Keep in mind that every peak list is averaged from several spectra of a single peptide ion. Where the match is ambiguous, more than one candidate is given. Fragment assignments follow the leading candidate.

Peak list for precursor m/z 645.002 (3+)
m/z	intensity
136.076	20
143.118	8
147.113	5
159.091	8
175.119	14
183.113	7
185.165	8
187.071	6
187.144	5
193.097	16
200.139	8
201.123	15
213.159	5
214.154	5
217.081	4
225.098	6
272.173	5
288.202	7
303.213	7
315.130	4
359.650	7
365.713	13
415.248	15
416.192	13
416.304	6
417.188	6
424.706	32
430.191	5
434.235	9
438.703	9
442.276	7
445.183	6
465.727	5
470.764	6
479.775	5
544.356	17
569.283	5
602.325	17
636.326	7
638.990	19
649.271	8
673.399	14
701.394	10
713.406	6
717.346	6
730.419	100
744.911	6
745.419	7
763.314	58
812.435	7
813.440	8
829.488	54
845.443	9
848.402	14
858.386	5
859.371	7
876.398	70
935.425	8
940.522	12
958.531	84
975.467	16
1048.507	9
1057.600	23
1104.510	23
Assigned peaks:
- 136.08: immonium Y
- 147.11: y1
- 185.17: IV-CO internal
- 187.07: GE internal
- 193.10: a2
- 200.14: y3-NH3 2+
- 213.16: IV internal
- 225.10: SH internal
- 303.21: y2
- 315.13: GEQ internal
- 365.71: y6 2+
- 415.25: y7 2+
- 417.19: a4
- 430.19: b8-NH3 2+
- 438.70: b8 2+
- 445.18: b4
- 470.76: y8-H2O 2+
- 544.36: y4
- 649.27: b6
- 673.40: y5
- 730.42: y6
- 744.91: y13 2+
- 745.42: y13 2+ iso1
- 763.31: b7
- 813.44: y14 2+
- 829.49: y7
- 848.40: a8
- 858.39: b8-H2O
- 859.37: b8-NH3
- 876.40: b8
- 940.52: y8-H2O
- 958.53: y8
- 975.47: b9
- 1057.60: y9
- 1104.51: b10
Call: GYSHGFNIVEVGEQIRK
Confidence: 0.99
Matched intensity: 72% | Bond coverage: 12 of 16 | Organism: Escherichia coli | Residues whose order the peaks leave open: G1-S3, G5-F6, Q14-I15

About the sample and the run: Source species: Escherichia coli. Frag. method: HCD.